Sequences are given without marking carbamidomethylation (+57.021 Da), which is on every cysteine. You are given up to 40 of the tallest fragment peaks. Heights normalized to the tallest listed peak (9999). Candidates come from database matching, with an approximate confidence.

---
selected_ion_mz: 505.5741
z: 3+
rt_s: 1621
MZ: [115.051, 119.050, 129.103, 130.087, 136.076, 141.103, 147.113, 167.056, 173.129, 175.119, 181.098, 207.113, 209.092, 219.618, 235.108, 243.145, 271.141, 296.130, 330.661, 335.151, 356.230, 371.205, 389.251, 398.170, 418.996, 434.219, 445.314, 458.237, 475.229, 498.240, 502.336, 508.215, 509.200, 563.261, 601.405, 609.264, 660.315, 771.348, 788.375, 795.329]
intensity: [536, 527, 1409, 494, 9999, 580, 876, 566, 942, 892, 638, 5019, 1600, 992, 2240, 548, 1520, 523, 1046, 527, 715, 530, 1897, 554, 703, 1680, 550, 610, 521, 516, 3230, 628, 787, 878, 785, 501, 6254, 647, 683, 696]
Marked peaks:
| m/z | ion |
|---|---|
| 136.076 | Y immonium |
| 175.119 | y1 |
| 207.113 | a2 |
| 235.108 | b2 |
| 330.661 | y5++ |
| 335.151 | y2 |
| 371.205 | int K[GG]Q |
| 398.170 | b3 |
| 434.219 | y3 |
| 458.237 | int SK[GG]Q |
| 563.261 | y4 |
| 660.315 | y5 |
| 771.348 | y6-NH3 |
| 788.375 | y6 |
Best hit: YAYSK[GG]QPEVCR (0.99)
Modified residues: a diglycine remnant of ubiquitin on K5; Elemental formula: C65H99N19O21S; Share of listed intensity explained: 58%; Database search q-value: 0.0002; Neutral mass: 1513.700 Da; Residues the ladder does not order: Y1-A2, S4-K5

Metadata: Derived from Homo sapiens. Proteins were subjected to digestion with trypsin. Tandem mass spectra were obtained on Q Exactive by means of HCD fragmentation.